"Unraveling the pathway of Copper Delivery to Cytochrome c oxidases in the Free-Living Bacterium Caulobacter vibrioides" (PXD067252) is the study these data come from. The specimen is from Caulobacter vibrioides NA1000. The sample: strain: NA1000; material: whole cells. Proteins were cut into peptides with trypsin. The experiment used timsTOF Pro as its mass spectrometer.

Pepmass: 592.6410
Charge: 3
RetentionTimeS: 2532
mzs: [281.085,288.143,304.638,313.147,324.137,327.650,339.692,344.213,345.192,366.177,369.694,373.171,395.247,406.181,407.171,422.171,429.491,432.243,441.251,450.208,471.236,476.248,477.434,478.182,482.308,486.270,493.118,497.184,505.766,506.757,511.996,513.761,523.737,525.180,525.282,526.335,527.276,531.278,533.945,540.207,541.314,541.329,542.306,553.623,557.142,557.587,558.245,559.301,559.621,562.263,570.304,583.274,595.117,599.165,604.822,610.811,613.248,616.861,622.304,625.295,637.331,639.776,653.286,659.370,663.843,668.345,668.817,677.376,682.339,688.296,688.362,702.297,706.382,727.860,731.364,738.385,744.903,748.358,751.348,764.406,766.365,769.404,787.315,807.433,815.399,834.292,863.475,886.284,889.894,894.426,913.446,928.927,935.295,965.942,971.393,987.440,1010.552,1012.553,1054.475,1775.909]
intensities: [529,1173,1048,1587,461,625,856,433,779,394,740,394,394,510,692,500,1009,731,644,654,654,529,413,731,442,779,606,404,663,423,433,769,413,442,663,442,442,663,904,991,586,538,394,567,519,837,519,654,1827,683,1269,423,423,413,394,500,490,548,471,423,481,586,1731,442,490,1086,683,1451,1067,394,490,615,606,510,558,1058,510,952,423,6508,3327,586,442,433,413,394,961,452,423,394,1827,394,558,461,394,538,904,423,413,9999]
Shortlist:
- TGEHDLIFVSHVFFK, 99%
Calculated mass: 1774.9043 Da
Precursor mass error: -1.7 ppm
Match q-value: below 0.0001
Taxon: Caulobacter vibrioides
Fragment matches: 441.251 [y3], 677.376 [y5], 764.406 [y6], 863.475 [y7], 432.243 [y7 2+], 1010.552 [y8], 744.903 [y12 2+], 540.207 [b5], 653.286 [b6], 766.365 [b7], 913.446 [b8], 506.757 [b9 2+], 668.345 [b12 2+], 815.399 [b14 2+], 407.171 [b4-H2O], 748.358 [b7-H2O], 625.295 [a6], 1775.909 [p], 366.177 [int(HDL)], 471.236 [int(FVSH)]